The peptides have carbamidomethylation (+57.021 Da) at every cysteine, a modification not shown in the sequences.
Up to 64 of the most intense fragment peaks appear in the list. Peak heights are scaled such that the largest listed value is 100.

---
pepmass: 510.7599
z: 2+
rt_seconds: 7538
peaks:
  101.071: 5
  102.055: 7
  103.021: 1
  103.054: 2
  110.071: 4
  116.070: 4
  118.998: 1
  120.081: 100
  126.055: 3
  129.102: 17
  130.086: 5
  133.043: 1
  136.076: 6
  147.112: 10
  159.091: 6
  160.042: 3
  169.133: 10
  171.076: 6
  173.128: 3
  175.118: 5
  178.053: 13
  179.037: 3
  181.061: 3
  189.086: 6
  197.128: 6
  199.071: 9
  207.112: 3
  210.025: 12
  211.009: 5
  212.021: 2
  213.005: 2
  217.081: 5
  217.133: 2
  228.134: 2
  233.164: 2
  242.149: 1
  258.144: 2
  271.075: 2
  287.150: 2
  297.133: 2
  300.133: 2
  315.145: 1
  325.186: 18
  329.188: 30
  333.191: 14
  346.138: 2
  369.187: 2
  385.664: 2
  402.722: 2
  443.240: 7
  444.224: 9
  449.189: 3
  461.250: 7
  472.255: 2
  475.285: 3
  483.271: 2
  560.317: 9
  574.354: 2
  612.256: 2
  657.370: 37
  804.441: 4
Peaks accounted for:
  147.112 y1 +K
  333.191 y2 +W
  461.250 y3 +Q
  560.317 y4 +V
  657.370 y5 +P
  329.188 y5++
  804.441 y6 +F
  402.722 y6++
  217.081 b2 +ES
  129.102 y1-H2O
  130.086 y1-NH3
  443.240 y3-H2O
  444.224 y3-NH3
  199.071 b2-H2O
  346.138 b3-H2O
  102.055 a1
  189.086 a2
  169.133 internal PV-CO
  197.128 internal PV
  228.134 internal VQ
  287.150 internal QW-CO
  315.145 internal QW
  325.186 internal PVQ
  472.255 internal FPVQ
  101.071 imm Q
  120.081 imm F
  159.091 imm W
Call: ESFPVQWK
Match confidence: very strong
Lower-ranked matches: none
Mods: none | Precursor error: -2.3 ppm | Bond coverage: 6 of 7 | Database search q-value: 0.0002 | Protein: Titin (TTN, Q8WZ42) | Position in protein: 13505-13512 | Species: Homo sapiens | Precursor neutral mass: 1019.505 Da

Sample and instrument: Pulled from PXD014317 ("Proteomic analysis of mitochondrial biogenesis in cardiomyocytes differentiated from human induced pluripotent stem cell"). Organisms in this study: Homo sapiens and Mus musculus. Proteins were cut into peptides with trypsin. Spectra from Q Exactive.